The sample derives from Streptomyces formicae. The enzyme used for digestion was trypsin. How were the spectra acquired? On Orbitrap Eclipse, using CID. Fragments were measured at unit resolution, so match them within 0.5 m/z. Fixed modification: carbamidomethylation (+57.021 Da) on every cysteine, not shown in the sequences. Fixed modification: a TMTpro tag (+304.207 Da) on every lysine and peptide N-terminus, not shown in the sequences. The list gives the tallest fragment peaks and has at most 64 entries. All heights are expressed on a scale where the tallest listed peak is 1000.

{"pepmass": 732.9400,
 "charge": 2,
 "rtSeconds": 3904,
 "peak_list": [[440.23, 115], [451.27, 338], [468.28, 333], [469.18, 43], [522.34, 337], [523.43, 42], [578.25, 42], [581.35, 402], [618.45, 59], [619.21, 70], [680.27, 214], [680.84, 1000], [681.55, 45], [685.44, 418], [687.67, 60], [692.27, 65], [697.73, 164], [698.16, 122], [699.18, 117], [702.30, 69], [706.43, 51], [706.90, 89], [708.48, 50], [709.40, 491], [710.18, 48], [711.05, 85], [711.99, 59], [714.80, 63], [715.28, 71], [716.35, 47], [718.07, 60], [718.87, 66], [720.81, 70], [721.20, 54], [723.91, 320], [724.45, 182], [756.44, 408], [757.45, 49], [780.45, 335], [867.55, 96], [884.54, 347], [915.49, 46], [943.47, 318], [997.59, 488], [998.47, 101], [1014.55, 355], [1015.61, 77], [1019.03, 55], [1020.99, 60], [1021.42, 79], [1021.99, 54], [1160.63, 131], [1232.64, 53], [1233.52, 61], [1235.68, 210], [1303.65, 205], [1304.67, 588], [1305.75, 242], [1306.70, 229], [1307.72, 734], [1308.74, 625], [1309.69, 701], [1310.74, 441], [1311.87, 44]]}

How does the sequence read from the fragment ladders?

The precursor appears at m/z 732.9400 with charge 2+; its neutral mass is 1463.865 Da.

Take water plus a proton (19.018) as the start and read the y series from the C-terminus:
y1 451.27: +432.25 = K(+304.21)
y2 522.34: +71.07 = A
y3 685.44: +163.10 = Y
y4 756.44: +71.00 = A
y5 884.54: +128.10 = Q
y6 997.59: +113.05 = L/I
From: last y ion; to: whole peptide (MH+); difference: 467.28 = Y with the terminal +304.21

b-ion series, N-terminus onward, starting at 1.007 (a proton):
b1 468.28: +467.27 = Y with the terminal +304.21
b2 581.35: +113.07 = L/I
b3 709.40: +128.05 = Q
b4 780.45: +71.05 = A
b5 943.47: +163.02 = Y
b6 1014.55: +71.08 = A
Spacing between the final b ion and MH+ minus water: 432.31 = K(+304.21)

Calculated mass 1463.863 Da; matched peptide YLQAYAK. These steps cannot tell L from I.

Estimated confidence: 0.99
Peak assignments: 440.23 [a1]; 451.27 [y1]; 468.28 [b1]; 469.18 [b1+i]; 522.34 [y2]; 523.43 [y2+i]; 581.35 [b2]; 681.55 [a3]; 685.44 [y3]; 692.27 [b3-NH3]; 709.40 [b3]; 723.91 [prec-H2O^2]; 756.44 [y4]; 757.45 [y4+i]; 780.45 [b4]; 867.55 [y5-NH3]; 884.54 [y5]; 915.49 [a5]; 943.47 [b5]; 997.59 [y6]; 998.47 [y6+i]; 1014.55 [b6]; 1015.61 [b6+i]